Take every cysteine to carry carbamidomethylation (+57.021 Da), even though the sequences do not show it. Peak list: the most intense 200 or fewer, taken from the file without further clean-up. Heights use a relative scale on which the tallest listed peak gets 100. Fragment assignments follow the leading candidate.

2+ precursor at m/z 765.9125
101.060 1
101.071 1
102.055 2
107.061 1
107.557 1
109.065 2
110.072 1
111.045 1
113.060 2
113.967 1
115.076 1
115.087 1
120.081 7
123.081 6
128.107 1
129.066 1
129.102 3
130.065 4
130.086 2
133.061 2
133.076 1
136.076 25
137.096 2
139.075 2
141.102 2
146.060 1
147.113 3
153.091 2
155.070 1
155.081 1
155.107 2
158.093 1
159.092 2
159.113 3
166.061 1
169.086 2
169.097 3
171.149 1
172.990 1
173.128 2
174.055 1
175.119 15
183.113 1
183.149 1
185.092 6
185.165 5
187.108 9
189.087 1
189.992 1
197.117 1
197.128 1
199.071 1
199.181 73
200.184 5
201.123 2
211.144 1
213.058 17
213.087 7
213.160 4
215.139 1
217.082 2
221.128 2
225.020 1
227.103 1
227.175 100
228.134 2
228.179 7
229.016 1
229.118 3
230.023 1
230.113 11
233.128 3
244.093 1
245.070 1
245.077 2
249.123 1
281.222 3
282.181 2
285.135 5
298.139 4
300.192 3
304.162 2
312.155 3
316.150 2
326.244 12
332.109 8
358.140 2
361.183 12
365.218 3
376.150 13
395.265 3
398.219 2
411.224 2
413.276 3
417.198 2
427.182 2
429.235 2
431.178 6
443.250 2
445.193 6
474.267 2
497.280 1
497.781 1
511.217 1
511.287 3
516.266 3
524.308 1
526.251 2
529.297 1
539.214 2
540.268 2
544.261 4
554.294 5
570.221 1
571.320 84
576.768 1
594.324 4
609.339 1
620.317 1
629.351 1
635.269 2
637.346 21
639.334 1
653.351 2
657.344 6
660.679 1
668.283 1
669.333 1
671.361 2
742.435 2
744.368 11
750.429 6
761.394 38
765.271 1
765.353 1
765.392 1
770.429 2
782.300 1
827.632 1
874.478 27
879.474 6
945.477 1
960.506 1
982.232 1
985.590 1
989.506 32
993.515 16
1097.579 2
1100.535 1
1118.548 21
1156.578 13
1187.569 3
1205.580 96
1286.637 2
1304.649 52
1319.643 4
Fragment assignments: 102.055: immonium E, 158.093: y1-NH3, 159.092: immonium W, 159.113: int VS-CO, 169.097: int VS-H2O, 175.119: y1, 183.149: int PL-CO, 185.165: int LV-CO, 187.108: int VS, 189.087: int SE-CO, 199.071: int SE-H2O, 199.181: a2, 200.184: a2 M+1, 201.123: int DL-CO, 211.144: int PL, 213.160: int LV, 217.082: int SE, 227.175: b2, 228.179: b2 M+1, 229.118: int DL, 245.077: int ED, 282.181: int LVS-H2O, 298.139: int VSE-H2O, 300.192: int LVS, 304.162: y2, 316.150: int VSE, 326.244: b3, 332.109: int SED, 361.183: y3, 395.265: b4-H2O, 413.276: b4, 429.235: int LVSE, 431.178: int VSED, 445.193: int SEDL, 474.267: y4, 524.308: b5-H2O, 554.294: y5-NH3, 571.320: y5, 629.351: a6, 639.334: b6-H2O, 657.344: b6, 742.435: a7, 744.368: y6-NH3, 761.394: y6, 770.429: b7, 874.478: y7, 960.506: b8, 989.506: y8, 1100.535: y9-H2O, 1118.548: y9, 1187.569: y10-H2O, 1205.580: y10, 1286.637: y11-H2O, 1304.649: y11
Leading candidate: LLVSEDLW[+3.9949]PLGER
Estimated probability: 0.90
Modified residues: oxidation to kynurenine on W8; Share of listed intensity explained: 70%; Bonds covered: 11 of 12; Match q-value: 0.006

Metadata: The sample material stems from Nicotiana benthamiana. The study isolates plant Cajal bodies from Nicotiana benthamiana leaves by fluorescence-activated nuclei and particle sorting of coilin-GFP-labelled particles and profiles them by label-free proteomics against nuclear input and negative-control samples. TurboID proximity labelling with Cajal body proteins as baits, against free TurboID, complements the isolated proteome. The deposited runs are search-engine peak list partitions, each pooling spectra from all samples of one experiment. Experimental condition: material: leaf; extract: streptavidin-enriched biotinylated proteins; treatment: biotin labelling; method: Q Exactive HF, top7; pooled peak list. Digestion: trypsin. Multiply charged fragments may be listed at their singly charged m/z, since the data were charge-deconvoluted.